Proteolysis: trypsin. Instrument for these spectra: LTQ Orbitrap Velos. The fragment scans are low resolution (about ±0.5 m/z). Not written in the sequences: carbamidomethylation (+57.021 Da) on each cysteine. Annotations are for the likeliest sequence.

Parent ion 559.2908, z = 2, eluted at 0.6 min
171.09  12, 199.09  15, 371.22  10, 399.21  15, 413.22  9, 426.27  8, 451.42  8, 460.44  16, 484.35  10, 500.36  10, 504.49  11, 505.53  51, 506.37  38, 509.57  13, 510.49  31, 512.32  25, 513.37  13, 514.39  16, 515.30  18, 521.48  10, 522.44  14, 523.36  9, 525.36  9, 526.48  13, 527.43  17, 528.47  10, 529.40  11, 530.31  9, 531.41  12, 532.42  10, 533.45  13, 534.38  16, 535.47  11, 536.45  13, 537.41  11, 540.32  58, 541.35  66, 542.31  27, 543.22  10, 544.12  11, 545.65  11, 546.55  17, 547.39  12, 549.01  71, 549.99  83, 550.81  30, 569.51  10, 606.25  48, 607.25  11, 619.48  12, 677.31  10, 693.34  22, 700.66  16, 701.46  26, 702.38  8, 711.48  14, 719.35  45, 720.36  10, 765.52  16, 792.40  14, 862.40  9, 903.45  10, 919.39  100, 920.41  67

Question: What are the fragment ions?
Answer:
mz,ion
606.25,y5
719.35,y6 +L
862.40,y7 +E(+14.02)
919.39,y8 +G
460.44,y8^2
199.09,b2 +VV
399.21,b4 +GE(+14.02)
512.32,b5 +L
171.09,a2
371.22,a4
549.99,precursor-H2O^2
607.25,y5 M+1
720.36,y6 M+1
920.41,y8 M+1

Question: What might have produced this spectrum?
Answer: VVGE(+14.02)LTNTDR (prob. 0.90)

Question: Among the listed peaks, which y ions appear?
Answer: y5, y6, y7 and y8.